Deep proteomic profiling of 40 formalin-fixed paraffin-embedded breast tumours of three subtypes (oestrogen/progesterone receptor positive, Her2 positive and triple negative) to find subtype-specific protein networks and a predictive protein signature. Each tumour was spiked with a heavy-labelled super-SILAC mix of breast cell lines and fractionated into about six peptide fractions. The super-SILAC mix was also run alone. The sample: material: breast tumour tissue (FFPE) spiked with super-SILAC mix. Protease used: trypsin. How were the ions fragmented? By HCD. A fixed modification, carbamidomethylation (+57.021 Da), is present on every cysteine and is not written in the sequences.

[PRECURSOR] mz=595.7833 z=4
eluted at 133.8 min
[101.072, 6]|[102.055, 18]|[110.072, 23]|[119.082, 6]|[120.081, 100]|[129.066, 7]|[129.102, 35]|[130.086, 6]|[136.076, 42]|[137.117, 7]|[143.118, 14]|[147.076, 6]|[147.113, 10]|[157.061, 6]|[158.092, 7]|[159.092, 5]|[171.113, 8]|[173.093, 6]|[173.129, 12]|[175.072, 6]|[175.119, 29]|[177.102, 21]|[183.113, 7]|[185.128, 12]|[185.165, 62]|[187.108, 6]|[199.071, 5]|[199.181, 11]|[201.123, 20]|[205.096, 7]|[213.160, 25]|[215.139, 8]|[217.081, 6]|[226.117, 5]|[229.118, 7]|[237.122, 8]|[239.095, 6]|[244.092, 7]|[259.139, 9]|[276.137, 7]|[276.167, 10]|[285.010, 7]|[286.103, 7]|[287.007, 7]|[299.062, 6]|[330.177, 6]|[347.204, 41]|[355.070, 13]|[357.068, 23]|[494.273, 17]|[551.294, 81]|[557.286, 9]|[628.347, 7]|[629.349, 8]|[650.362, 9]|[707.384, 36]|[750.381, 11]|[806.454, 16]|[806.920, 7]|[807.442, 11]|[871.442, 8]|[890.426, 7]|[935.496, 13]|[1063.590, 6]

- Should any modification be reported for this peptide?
  Yes, the peptide is modified: oxidation on M11.

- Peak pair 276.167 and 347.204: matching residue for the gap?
  The difference is 71.037, which corresponds to alanine (A), residue mass 71.037.

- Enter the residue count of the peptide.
  The peptide has 21 residues.

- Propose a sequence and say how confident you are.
  1. LVSSENFDDYM(ox)KEVGVGFATR, almost certain, 99%

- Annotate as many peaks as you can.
  imm. E = 102.055, imm. F = 120.081, imm. Y = 136.076, int(SS-CO) = 147.076, int(SS-H2O) = 157.061, y1-NH3+ = 158.092, int(AT) = 173.093, int(SS) = 175.072, y1+ = 175.119, int(GF-CO) = 177.102, a2+ = 185.165, int(VS) = 187.108, int(SE-H2O) = 199.071, int(EV-CO) = 201.123, int(GF) = 205.096, b2+ = 213.160, int(SE) = 217.081, int(EV) = 229.118, int(EN) = 244.092, y2-NH3+ = 259.139, int(M(ox)K) = 276.137, y2+ = 276.167, y3-NH3+ = 330.177, y3+ = 347.204, y4+ = 494.273, y5+ = 551.294, y6+ = 650.362, y7+ = 707.384, y8+ = 806.454, y9+ = 935.496, y10+ = 1063.590

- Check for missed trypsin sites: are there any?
  1, C-terminal to K12.

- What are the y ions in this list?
  y1, y2, y3, y4, y5, y6, y7, y8, y9 and y10.